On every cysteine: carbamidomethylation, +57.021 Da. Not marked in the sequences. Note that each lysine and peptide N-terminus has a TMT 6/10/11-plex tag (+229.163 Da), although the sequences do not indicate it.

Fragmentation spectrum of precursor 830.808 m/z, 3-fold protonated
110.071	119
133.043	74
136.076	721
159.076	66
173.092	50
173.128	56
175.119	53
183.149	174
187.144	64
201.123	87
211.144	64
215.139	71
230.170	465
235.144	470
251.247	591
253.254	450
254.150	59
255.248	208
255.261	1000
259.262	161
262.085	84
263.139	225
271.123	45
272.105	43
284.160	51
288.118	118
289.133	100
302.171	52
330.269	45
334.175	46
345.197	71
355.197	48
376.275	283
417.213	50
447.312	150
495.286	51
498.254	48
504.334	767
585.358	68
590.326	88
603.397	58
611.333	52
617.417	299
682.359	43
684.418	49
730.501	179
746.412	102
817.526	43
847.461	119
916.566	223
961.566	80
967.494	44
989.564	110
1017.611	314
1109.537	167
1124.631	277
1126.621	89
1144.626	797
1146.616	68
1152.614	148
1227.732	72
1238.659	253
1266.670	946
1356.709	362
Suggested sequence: IGGQVIQLDGGDPGHTIVQK
P(correct): 0.90
Theoretical neutral mass: 2489.4008 Da
Share of listed intensity explained: 16%
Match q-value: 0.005
Observed mass: 2489.402 Da
Order not shown by the fragments: I1-Q4, Q7-H15, T16-I17
Peak assignments:
110.071	119 <H immonium>
133.043	74 <none>
136.076	721 <none>
159.076	66 <none>
173.092	50 <none>
173.128	56 <none>
175.119	53 <none>
183.149	174 <none>
187.144	64 <none>
201.123	87 <none>
211.144	64 <none>
215.139	71 <none>
230.170	465 <tag ion>
235.144	470 <none>
251.247	591 <none>
253.254	450 <none>
254.150	59 <none>
255.248	208 <none>
255.261	1000 <none>
259.262	161 <none>
262.085	84 <none>
263.139	225 <none>
271.123	45 <none>
272.105	43 <none>
284.160	51 <none>
288.118	118 <none>
289.133	100 <none>
302.171	52 <none>
330.269	45 <none>
334.175	46 <none>
345.197	71 <none>
355.197	48 <none>
376.275	283 <y1>
417.213	50 <none>
447.312	150 <none>
495.286	51 <none>
498.254	48 <none>
504.334	767 <y2>
585.358	68 <b4>
590.326	88 <none>
603.397	58 <y3>
611.333	52 <none>
617.417	299 <none>
682.359	43 <none>
684.418	49 <b5>
730.501	179 <none>
746.412	102 <none>
817.526	43 <y5>
847.461	119 <y14++>
916.566	223 <none>
961.566	80 <none>
967.494	44 <none>
989.564	110 <none>
1017.611	314 <none>
1109.537	167 <none>
1124.631	277 <none>
1126.621	89 <none>
1144.626	797 <none>
1146.616	68 <none>
1152.614	148 <none>
1227.732	72 <none>
1238.659	253 <none>
1266.670	946 <none>
1356.709	362 <none>

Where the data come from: This one is from Mytilus galloprovincialis. Sample details: run type: fraction series; material: hemocytes; tmt mix: 5 control and 5 Vibrio splendidus infected pools; fraction: high pH fraction 5. The protease used was trypsin. Acquisition instrument: LTQ Orbitrap Elite.